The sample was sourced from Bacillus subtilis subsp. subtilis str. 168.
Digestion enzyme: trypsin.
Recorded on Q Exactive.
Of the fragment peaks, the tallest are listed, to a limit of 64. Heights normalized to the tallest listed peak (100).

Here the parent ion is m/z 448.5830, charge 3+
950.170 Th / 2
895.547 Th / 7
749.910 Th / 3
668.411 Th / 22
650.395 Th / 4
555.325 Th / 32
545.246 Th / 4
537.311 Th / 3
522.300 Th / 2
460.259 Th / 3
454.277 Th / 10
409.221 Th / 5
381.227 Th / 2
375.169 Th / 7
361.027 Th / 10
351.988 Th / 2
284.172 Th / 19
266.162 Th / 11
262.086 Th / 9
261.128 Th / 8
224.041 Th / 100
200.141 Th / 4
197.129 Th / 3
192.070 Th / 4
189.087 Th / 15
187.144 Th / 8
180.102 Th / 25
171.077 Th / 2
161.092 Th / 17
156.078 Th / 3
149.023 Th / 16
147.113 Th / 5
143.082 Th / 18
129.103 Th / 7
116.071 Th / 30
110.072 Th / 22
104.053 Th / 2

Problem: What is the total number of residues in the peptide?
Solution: The peptide has 12 residues.

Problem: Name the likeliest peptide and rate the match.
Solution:
1) STLM[Oxidation]NILTGLHK: 0.99

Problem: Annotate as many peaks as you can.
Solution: 104.053 imm M | 110.072 imm H | 129.103 y1-H2O+ | 147.113 y1+ | 161.092 a2+ | 171.077 b2-H2O+ | 189.087 b2+ | 266.162 y2-H2O+ | 284.172 y2+ | 375.169 internal-LM[Oxidation]N | 409.221 internal-TGLH | 454.277 y4+ | 537.311 y5-H2O+ | 555.325 y5+ | 650.395 y6-H2O+ | 668.411 y6+

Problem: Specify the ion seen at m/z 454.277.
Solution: You are looking at y4+ at m/z 454.277, which corresponds to the last 4 residues (GLHK), charge 1+.

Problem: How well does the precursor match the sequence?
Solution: Since the calculated m/z is 448.5832, the error works out to -0.5 ppm.

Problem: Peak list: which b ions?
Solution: b2.